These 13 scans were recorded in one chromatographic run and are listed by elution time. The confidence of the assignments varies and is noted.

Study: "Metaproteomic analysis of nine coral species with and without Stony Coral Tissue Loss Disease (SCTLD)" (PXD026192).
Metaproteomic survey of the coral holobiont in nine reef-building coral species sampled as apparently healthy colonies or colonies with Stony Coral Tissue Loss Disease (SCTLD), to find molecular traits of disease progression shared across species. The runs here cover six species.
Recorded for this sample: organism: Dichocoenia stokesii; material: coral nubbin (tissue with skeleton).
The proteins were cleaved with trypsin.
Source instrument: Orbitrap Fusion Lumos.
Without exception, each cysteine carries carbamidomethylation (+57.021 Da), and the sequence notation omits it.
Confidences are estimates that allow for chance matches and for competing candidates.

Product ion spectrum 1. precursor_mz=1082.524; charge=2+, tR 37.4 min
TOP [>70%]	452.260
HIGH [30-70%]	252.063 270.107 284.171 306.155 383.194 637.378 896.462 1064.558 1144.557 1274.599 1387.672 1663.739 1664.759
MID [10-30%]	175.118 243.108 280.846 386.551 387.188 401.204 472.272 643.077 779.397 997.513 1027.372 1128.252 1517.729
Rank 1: IGTEVFENEFTSGDGKPAHK as its M+1 isotope (very likely, 90%)
Fragment annotation: 284.171 [y2], 306.155 [internal-PAH], 383.194 [b4-H2O], 387.188 [internal-GTEV], 401.204 [b4], 452.260 [y4], 637.378 [y6], 896.462 [y9], 997.513 [y10], 1144.557 [y11], 1387.672 [y13], 1663.739 [y15]

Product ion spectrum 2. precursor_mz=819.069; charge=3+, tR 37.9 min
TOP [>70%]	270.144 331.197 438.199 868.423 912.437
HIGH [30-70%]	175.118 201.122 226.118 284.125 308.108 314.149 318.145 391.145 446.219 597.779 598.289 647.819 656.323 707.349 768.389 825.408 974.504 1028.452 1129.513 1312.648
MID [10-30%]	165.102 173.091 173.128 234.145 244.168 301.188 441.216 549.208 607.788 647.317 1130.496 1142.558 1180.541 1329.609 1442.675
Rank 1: KSGNHVNGSPFSVMVSGPGPADPSK as its M+2 isotope (very likely, 90%)
Fragment annotation: 226.118 [internal-GPA], 234.145 [y2], 284.125 [internal-PAD], 318.145 [internal-SVM], 331.197 [y3], 438.199 [internal-PGPAD], 441.216 [b9^2], 446.219 [y4], 597.779 [b12-H2O^2], 598.289 [b12-NH3^2], 647.317 [b13-H2O^2], 647.819 [b13-NH3^2], 656.323 [b13^2], 768.389 [y8], 825.408 [y9], 912.437 [y10], 1142.558 [y12], 1442.675 [b14]

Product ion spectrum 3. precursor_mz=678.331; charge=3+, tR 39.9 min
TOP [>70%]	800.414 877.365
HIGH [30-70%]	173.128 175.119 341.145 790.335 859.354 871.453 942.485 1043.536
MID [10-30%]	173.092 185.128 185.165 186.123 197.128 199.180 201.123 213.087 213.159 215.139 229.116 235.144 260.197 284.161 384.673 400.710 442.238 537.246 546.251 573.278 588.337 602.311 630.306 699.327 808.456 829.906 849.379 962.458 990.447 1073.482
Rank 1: RGDLMGCSITAAPN[+0.9840]QIEAK (very likely, 95%)
Fragment annotation: 173.092 [internal-TA], 197.128 [internal-IT-H2O], 201.123 [y2-NH3], 213.087 [internal-PN[+0.9840]], 215.139 [internal-IT], 229.116 [internal-DL], 341.145 [internal-PN[+0.9840]Q], 400.710 [y7^2], 442.238 [b4], 537.246 [b10-H2O^2], 546.251 [b10^2], 573.278 [b5], 588.337 [y5], 602.311 [a6], 630.306 [b6], 790.335 [b7], 800.414 [y7], 859.354 [b8-H2O], 871.453 [y8], 877.365 [b8], 942.485 [y9], 962.458 [a9], 990.447 [b9], 1043.536 [y10], 1073.482 [b10-H2O]

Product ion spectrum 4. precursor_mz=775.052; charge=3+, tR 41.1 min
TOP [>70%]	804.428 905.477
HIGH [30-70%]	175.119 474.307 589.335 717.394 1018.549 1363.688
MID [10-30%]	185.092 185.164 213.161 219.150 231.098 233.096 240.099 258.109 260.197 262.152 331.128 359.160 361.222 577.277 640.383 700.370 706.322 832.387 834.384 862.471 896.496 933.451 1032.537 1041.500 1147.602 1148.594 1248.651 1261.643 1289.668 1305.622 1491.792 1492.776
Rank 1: GAMTTEQIKN[+0.9840]TELTSQDIVSR (near certain, 98%)
Fragment annotation: 175.119 [y1], 185.164 [internal-IV-CO], 213.161 [internal-IV], 231.098 [internal-TE], 233.096 [internal-MT], 240.099 [internal-EQ-H2O], 258.109 [internal-EQ], 262.152 [y2], 331.128 [internal-SQD], 359.160 [internal-TEQ], 361.222 [y3], 474.307 [y4], 589.335 [y5], 700.370 [y6-NH3], 717.394 [y6], 804.428 [y7], 832.387 [b8], 905.477 [y8], 1018.549 [y9], 1032.537 [y18^2], 1147.602 [y10], 1248.651 [y11], 1305.622 [b12], 1363.688 [y12], 1491.792 [y13]

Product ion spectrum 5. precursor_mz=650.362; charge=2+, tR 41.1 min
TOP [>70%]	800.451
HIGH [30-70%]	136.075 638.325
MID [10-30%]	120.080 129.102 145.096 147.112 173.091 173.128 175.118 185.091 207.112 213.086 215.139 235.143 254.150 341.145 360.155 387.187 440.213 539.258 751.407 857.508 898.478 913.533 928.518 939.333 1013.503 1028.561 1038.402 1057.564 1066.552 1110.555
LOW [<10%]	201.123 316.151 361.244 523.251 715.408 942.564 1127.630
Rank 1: ATVDIPENVTIK (near certain, 99%)
Fragment annotation: 129.102 [y1-H2O], 145.096 [a2], 147.112 [y1], 173.091 [b2], 254.150 [b3-H2O], 316.151 [internal-TVD], 341.145 [internal-PEN], 361.244 [y3], 387.187 [b4], 440.213 [internal-PENV], 800.451 [y7], 913.533 [y8], 1028.561 [y9], 1127.630 [y10]

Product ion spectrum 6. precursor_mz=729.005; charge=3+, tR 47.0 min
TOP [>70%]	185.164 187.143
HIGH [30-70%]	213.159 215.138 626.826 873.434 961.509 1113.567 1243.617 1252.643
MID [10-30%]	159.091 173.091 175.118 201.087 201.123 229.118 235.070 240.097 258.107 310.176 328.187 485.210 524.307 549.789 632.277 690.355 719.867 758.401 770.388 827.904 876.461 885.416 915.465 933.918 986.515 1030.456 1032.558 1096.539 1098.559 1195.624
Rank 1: unknown

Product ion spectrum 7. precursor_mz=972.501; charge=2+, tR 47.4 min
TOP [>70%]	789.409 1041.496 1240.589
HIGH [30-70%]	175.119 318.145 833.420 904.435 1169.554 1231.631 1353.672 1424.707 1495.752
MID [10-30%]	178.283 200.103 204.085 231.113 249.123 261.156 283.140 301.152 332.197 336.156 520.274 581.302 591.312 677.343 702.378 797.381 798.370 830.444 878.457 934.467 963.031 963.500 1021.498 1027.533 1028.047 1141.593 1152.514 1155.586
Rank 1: none found

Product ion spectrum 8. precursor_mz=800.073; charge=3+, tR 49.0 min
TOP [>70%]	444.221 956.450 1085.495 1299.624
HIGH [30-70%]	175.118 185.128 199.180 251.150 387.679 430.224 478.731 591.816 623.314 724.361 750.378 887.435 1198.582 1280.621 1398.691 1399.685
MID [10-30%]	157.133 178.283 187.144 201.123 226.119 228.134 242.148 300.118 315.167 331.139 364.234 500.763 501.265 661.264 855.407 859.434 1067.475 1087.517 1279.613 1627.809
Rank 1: unassigned

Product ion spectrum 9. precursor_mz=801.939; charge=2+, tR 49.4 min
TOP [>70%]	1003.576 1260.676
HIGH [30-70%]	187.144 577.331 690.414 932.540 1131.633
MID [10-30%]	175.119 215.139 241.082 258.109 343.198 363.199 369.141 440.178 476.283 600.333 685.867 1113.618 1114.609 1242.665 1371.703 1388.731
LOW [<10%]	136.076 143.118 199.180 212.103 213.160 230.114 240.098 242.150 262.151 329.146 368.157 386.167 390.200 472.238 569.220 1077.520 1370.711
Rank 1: no reliable match

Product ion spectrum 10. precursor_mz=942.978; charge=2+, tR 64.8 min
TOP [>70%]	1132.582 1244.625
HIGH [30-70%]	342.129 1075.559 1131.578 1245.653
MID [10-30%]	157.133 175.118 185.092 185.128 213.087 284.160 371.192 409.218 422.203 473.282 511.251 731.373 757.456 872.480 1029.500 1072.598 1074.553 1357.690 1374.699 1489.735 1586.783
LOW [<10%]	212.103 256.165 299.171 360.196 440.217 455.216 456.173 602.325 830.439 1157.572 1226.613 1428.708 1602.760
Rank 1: ALDPNEIGPFVEELADR (very likely, 85%)
Fragment annotation: 157.133 [a2], 175.118 [y1], 185.128 [b2], 440.217 [internal-LDPN], 456.173 [internal-DPNE], 511.251 [b5], 1075.559 [y9], 1132.582 [y10], 1245.653 [y11], 1357.690 [y12-NH3], 1374.699 [y12]

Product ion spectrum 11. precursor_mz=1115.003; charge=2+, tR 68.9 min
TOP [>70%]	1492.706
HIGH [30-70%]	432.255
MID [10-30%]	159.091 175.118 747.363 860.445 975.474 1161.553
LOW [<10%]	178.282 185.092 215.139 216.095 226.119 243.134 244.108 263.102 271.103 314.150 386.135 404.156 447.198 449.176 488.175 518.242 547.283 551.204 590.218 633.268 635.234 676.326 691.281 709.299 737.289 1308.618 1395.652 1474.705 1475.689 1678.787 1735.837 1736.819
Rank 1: no confident match

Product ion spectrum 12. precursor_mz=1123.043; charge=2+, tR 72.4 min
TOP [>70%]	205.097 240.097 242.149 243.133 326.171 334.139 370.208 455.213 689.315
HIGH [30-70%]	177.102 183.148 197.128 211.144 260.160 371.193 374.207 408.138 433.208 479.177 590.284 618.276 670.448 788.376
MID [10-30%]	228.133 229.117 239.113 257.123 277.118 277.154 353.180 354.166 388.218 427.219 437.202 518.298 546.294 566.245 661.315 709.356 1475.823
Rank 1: GFEVLYMTEPIDEYAVQQL (very likely, 90%)
Fragment annotation: 177.102 [a2], 205.097 [b2], 242.149 [y2-H2O], 243.133 [y2-NH3], 260.160 [y2], 326.171 [internal-PID], 334.139 [b3], 370.208 [y3-H2O], 371.193 [y3-NH3], 388.218 [y3], 408.138 [internal-DEY], 433.208 [b4], 455.213 [internal-EPID], 479.177 [internal-DEYA], 518.298 [a5], 546.294 [b5], 618.276 [internal-PIDEY], 689.315 [internal-PIDEYA], 709.356 [b6]

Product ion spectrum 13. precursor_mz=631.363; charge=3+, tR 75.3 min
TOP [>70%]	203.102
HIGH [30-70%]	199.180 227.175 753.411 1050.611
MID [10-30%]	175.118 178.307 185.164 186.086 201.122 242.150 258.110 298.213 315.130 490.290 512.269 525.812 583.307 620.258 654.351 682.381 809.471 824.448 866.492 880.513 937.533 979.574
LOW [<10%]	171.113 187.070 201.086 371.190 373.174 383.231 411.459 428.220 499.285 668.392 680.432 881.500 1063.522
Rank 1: ILAPTLAEAVALLQEGVSP (very likely, 90%)
Fragment annotation: 171.113 [internal-AV], 187.070 [internal-EG], 199.180 [a2], 201.086 [internal-AE], 203.102 [y2], 227.175 [b2], 242.150 [internal-LQ], 258.110 [internal-QE], 298.213 [b3], 315.130 [internal-QEG], 371.190 [internal-LQE], 512.269 [internal-PTLAE], 583.307 [internal-PTLAEA], 680.432 [b7], 809.471 [b8], 824.448 [y8-H2O], 880.513 [b9], 979.574 [b10], 1050.611 [b11]